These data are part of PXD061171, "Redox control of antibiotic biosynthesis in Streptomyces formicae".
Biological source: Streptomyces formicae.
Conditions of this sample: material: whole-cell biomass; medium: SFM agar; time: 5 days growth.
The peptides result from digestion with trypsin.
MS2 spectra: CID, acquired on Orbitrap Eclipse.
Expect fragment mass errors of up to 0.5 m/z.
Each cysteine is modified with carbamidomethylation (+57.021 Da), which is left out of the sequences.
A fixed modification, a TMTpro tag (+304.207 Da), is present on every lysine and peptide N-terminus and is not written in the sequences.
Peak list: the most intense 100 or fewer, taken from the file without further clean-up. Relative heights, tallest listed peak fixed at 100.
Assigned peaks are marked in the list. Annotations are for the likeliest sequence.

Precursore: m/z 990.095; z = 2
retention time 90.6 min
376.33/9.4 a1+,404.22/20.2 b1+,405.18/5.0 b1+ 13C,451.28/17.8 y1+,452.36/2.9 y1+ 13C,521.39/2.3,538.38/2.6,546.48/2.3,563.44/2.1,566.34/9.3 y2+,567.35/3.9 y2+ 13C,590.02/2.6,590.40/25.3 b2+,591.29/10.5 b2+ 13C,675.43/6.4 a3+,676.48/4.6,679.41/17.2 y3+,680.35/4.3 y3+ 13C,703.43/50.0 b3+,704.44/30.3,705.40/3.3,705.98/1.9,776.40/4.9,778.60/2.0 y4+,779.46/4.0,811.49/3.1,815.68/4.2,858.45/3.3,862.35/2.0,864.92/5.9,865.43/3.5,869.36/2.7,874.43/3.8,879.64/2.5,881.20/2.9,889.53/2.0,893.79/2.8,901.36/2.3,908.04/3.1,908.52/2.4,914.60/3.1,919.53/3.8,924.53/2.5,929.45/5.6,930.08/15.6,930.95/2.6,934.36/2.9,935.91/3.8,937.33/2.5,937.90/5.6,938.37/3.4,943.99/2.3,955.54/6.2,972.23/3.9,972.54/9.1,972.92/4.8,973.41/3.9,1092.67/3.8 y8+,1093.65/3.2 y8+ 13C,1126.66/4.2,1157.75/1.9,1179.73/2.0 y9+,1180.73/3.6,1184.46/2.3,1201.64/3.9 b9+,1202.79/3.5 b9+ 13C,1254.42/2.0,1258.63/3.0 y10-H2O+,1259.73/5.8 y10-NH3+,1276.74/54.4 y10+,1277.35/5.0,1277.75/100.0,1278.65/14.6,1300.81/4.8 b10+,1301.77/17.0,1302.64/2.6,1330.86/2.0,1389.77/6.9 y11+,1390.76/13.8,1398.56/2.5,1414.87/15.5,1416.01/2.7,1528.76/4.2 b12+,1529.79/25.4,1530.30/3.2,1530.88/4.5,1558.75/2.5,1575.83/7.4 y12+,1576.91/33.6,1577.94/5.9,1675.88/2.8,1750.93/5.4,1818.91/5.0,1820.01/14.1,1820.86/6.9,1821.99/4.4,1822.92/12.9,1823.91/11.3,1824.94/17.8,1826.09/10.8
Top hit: VWLPSGGSLVIDK 0.99
Chemical formula: C80[13C]14H153N17[15N]4O24
Monoisotopic mass: 1978.1748 Da